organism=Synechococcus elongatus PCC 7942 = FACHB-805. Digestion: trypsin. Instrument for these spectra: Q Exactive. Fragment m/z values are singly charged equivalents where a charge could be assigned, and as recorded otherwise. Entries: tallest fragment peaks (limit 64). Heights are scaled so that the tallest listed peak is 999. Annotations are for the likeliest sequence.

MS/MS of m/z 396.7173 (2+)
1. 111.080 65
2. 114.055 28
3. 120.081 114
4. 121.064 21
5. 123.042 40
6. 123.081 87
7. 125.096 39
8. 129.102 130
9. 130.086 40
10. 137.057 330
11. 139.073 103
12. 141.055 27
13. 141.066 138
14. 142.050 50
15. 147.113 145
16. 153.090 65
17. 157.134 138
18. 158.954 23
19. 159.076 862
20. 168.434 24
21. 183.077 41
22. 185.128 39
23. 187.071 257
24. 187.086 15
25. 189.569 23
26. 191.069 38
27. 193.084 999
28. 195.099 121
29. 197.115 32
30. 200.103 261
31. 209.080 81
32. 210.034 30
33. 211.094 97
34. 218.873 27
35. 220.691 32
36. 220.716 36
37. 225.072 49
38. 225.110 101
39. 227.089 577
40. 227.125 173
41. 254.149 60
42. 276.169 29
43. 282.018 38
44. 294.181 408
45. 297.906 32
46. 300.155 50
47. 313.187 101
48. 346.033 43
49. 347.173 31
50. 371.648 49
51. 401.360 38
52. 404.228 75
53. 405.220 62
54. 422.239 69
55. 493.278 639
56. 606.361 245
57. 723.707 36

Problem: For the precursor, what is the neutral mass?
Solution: Take the m/z, subtract 1.00728, multiply what remains by 2, and you get 791.420 Da.

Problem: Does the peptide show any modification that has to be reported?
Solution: No, nothing to report.

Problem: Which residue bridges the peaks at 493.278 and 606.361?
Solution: The gap comes to 113.083. The residue that fits is leucine or isoleucine (L/I), residue mass 113.084.

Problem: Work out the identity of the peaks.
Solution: y1 +K 147.113 | y2 +F 294.181 | y3 +Q 422.239 | y4 +A 493.278 | y5 +I 606.361 | b2 +DA 187.071 | b3 +I 300.155 | y1-H2O 129.102 | y1-NH3 130.086 | y2-H2O 276.169 | y3-H2O 404.228 | a2 159.076 | int(IAQ) 313.187 | int(AQF) 347.173 | imm. F 120.081

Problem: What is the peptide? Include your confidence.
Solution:
1. DAIAQFK, probability 0.99

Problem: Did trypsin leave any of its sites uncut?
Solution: None were missed.

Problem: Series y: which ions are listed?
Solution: y1, y2, y3, y4 and y5.